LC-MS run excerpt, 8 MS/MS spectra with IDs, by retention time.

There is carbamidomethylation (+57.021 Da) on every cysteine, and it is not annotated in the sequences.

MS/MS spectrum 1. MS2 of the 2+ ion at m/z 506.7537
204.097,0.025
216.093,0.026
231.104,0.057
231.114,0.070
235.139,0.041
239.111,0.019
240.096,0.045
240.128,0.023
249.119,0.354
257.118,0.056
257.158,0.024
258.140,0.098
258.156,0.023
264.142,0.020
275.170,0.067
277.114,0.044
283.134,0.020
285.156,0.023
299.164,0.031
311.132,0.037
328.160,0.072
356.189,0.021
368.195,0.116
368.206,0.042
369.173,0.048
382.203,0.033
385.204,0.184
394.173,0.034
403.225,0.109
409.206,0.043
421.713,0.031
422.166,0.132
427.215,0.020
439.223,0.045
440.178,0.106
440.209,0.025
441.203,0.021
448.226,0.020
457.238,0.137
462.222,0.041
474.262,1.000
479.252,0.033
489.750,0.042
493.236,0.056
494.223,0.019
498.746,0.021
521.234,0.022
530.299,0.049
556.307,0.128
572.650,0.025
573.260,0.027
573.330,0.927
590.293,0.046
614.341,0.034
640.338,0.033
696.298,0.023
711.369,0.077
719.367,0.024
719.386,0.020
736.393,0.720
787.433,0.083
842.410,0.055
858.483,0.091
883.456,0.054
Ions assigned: 249.119 a2; 257.158 y2-H2O; 258.140 y2-NH3; 275.170 y2; 277.114 b2; 328.160 int(AQQ); 403.225 y3; 422.166 b3-H2O; 440.178 b3; 457.238 y4-NH3; 474.262 y4; 521.234 b4-H2O; 556.307 y5-NH3; 573.330 y5; 719.367 y6-NH3; 736.393 y6; 883.456 y7
Best candidate: EFYVAQQK
Est. probability: 99%

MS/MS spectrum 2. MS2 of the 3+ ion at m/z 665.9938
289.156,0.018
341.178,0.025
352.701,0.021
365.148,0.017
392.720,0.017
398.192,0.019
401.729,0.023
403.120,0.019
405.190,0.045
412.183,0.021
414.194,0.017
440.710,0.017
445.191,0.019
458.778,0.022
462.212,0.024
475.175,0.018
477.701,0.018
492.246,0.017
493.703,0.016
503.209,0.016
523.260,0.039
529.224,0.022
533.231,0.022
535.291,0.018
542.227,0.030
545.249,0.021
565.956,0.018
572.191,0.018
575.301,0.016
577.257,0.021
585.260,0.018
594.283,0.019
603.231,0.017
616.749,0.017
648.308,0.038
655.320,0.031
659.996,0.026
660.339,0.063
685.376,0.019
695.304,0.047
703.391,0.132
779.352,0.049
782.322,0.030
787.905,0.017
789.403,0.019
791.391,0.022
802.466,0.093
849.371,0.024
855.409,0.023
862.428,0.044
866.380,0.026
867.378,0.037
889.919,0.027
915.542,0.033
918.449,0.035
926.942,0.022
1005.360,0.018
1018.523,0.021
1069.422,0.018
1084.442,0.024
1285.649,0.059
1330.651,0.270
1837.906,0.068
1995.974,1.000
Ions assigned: 445.191 y4-NH3; 462.212 y4; 545.249 b5; 659.996 p-H2O³⁺; 779.352 b7; 789.403 y7; 855.409 y15²⁺; 866.380 b8; 889.919 b16²⁺; 918.449 y8; 1837.906 y16; 1995.974 p
Best candidate: SAKEESFSIVEQAKDEAK
Est. probability: 90%

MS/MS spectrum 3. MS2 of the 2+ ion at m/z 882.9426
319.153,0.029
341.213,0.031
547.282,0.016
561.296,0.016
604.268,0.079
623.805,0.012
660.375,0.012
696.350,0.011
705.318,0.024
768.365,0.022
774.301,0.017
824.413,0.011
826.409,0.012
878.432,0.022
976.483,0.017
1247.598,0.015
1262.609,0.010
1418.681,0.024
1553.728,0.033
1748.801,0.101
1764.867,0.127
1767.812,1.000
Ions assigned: 341.213 b3; 561.296 b5; 604.268 y5; 660.375 b6; 705.318 y6; 768.365 y14-NH3²⁺; 826.409 y15²⁺; 976.483 y9; 1764.867 p
Best candidate: LVQYGVETGLTPACEK
Est. probability: 90%

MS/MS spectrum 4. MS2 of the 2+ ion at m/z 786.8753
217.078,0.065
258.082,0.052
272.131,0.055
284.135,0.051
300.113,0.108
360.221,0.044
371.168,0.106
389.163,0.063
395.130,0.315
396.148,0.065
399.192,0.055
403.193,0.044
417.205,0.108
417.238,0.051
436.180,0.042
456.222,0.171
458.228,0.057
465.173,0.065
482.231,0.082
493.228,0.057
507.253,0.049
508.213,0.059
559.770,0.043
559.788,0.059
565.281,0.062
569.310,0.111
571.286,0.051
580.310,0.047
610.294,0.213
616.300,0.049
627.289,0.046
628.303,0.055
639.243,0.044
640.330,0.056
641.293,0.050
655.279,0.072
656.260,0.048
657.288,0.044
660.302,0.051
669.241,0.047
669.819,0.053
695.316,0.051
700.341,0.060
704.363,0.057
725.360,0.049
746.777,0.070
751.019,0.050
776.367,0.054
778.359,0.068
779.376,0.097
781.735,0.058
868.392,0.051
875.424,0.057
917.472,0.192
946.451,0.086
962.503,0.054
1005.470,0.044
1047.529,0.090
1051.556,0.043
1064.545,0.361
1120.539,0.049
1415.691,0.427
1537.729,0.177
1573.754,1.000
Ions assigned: 360.221 y3; 389.163 b4; 417.238 y4; 580.310 y5; 778.359 p-NH3²⁺
Best candidate: TSEATFDIQYGNVK
Est. probability: 90%

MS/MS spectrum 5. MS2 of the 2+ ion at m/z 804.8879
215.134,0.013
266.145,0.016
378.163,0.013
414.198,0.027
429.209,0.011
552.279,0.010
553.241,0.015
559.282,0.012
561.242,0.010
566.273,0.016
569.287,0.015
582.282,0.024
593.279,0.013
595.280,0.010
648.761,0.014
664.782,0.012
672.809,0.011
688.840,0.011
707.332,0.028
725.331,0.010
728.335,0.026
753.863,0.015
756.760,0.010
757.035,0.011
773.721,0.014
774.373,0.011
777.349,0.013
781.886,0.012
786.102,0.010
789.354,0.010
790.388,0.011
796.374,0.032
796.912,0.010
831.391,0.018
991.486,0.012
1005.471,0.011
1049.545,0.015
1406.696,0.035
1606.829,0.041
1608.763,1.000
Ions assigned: 414.198 b4-H2O; 561.242 b5; 593.279 y5; 707.332 y6; 789.354 b7; 796.374 p-NH3²⁺; 1406.696 y12
Best candidate: DSTKEDIINMMVGR
Est. probability: 90%

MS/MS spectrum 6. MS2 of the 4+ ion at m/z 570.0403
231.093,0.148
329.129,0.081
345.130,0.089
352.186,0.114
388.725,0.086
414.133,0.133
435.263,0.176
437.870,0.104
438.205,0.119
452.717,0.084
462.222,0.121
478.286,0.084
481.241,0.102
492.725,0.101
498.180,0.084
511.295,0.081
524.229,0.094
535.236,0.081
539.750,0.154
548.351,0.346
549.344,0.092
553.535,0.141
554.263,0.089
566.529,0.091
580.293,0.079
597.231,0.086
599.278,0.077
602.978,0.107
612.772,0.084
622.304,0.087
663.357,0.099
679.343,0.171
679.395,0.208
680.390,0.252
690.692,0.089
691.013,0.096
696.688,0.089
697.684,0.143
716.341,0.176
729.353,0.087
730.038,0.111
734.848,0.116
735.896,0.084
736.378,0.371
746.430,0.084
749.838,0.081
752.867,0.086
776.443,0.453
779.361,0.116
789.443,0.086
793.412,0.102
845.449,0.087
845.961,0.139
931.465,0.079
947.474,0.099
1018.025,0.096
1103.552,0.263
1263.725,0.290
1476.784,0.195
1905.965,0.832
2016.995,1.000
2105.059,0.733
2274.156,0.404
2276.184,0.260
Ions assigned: 388.725 y6²⁺; 435.263 y3; 548.351 y4; 679.395 y5; 776.443 y6; 845.449 y13²⁺; 1103.552 y18²⁺; 1476.784 y11; 1905.965 y15; 2016.995 y16-NH3; 2105.059 y17
Best candidate: ATAQTDNVHRPFYPMLIFR
Est. probability: 99%

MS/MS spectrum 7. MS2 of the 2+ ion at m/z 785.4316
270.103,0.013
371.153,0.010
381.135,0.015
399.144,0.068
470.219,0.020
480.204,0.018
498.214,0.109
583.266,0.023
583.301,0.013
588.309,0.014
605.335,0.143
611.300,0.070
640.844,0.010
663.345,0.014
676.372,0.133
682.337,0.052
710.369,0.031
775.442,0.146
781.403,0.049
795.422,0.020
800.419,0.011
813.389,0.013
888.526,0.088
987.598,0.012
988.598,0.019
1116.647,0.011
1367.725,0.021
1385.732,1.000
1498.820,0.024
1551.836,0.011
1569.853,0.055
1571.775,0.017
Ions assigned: 498.214 int(PGDEV); 583.266 b6; 588.309 y5-NH3; 605.335 y5; 611.300 int(PGDEVI); 676.372 y6; 682.337 b7; 775.442 y7; 795.422 b8; 888.526 y8; 987.598 y9; 1116.647 y10; 1367.725 y13-H2O; 1385.732 y13; 1498.820 y14; 1569.853 p
Best candidate: ALPGDEVIVAPGLYR
Est. probability: 99%

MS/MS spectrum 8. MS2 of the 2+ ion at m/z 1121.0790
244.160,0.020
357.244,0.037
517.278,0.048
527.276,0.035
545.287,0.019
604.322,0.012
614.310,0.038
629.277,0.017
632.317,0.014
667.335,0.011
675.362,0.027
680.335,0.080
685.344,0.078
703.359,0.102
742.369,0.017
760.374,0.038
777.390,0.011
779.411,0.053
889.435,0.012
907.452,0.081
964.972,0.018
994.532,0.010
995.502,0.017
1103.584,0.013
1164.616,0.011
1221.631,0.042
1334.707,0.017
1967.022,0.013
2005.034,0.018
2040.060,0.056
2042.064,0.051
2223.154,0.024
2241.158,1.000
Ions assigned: 357.244 y3; 517.278 y4; 527.276 b6-H2O; 545.287 b6; 614.310 b7-H2O; 632.317 b7; 675.362 a8; 680.335 y5; 685.344 b8-H2O; 703.359 b8; 742.369 b9-H2O; 760.374 b9; 779.411 y6; 889.435 b10-H2O; 907.452 b10; 1164.616 y10; 1221.631 y11; 1334.707 b15; 2241.158 p
Best candidate: ISLGSSSAGFLGGLSQVYCIPK
Est. probability: 99%

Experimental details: Peptides were produced with trypsin as the protease.